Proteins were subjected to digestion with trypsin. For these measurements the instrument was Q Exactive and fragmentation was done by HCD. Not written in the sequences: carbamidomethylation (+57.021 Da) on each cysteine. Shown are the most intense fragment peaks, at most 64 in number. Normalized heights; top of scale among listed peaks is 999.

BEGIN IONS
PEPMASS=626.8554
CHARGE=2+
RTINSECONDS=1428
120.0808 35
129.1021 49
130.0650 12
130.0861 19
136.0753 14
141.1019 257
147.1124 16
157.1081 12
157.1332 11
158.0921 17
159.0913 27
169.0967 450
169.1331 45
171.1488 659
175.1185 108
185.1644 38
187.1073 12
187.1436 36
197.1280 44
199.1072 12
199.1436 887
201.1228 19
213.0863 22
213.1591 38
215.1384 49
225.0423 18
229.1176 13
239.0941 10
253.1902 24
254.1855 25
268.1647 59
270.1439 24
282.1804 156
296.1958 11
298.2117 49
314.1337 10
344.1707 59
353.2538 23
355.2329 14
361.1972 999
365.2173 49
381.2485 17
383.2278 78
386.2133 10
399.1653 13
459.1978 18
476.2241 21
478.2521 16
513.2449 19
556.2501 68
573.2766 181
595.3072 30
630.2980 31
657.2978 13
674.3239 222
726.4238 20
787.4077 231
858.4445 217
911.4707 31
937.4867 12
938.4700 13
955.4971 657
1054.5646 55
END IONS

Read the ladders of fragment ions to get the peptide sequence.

In neutral form, the 2+ precursor at m/z 626.8554 has a mass of 1251.696 Da.

For the y series, read from the C-terminus and start from water plus a proton (19.018):
y1 175.1185: +156.1007 = R
y2 361.1972: +186.0787 = W
y3 476.2241: +115.0269 = D
y4 573.2766: +97.0525 = P
y5 674.3239: +101.0473 = T
y6 787.4077: +113.0838 = L/I
y7 858.4445: +71.0368 = A
y8 955.4971: +97.0526 = P
y9 1054.5646: +99.0675 = V
Taking the last y ion from MH+ leaves 198.14 = a gap consistent with V + V

b series from the N-terminal end, starting value H+ (1.007):
b2 199.1436: +198.1363 = a gap consistent with V + V
b3 298.2117: +99.0681 = V

These singly charged ions give only part of the sequence: [198.1363]VPALTPDWR. L stands for leucine or isoleucine, which have the same mass.

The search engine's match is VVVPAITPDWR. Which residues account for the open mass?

Gap 198.1363 -> VV (198.137)
Calculated mass 1251.698 Da; observed 1251.696 Da.

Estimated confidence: almost certain, 99%
Ion assignments:
m/z 141.10: PA-CO internal
m/z 157.11: y1-H2O
m/z 158.09: y1-NH3
m/z 159.09: imm W
m/z 169.10: PA internal
m/z 169.13: VP-CO internal
m/z 171.15: a2
m/z 175.12: y1
m/z 187.14: IT-CO internal
m/z 197.13: VP internal
m/z 199.11: TP internal
m/z 199.14: b2
m/z 213.09: PD internal
m/z 215.14: IT internal
m/z 268.16: VPA internal
m/z 282.18: PAI internal
m/z 296.20: VVP internal
m/z 298.21: b3
m/z 314.13: TPD internal
m/z 344.17: y2-NH3
m/z 361.20: y2
m/z 381.25: VPAI internal
m/z 383.23: PAIT internal
m/z 399.17: PDW internal
m/z 459.20: y3-NH3
m/z 476.22: y3
m/z 478.25: y8(2+)
m/z 556.25: y4-NH3
m/z 573.28: y4
m/z 595.31: PAITPD internal
m/z 657.30: y5-NH3
m/z 674.32: y5
m/z 787.41: y6
m/z 858.44: y7
m/z 937.49: y8-H2O
m/z 938.47: y8-NH3
m/z 955.50: y8
m/z 1054.56: y9